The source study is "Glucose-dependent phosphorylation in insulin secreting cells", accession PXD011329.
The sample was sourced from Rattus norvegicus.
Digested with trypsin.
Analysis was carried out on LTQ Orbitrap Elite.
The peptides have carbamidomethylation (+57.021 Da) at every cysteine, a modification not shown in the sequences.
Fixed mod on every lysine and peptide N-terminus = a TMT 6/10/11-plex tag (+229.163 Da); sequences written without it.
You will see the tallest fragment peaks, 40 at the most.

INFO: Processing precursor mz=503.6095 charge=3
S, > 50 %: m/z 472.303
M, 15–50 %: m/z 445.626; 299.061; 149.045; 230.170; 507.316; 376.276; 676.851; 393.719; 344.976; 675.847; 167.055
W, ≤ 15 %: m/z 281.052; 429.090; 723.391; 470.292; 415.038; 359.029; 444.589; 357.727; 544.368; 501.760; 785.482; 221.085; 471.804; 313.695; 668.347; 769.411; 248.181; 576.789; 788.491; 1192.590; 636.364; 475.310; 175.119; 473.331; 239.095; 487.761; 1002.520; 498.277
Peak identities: y1 at 376.276, y2 at 507.316, y3 at 636.364, y4 at 723.391, b5^2 at 393.719, b7^2 at 501.760, b2-NH3 at 470.292, b5-NH3 at 769.411, whole tag at 230.170
Top candidate: TRPSDSEMK (99%)
Modified residues: only the fixed ones | Calculated mass: 1507.8070 Da | Mass error: -0.2 ppm | Share of listed intensity explained: 22% | Bond coverage: 4 of 8 | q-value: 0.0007 | From protein: Myb-binding protein 1A (Mybbp1a, O35821) | Position in protein: 61-69 | Precursor neutral mass: 1507.807 Da | Order not shown by the fragments: T1-D5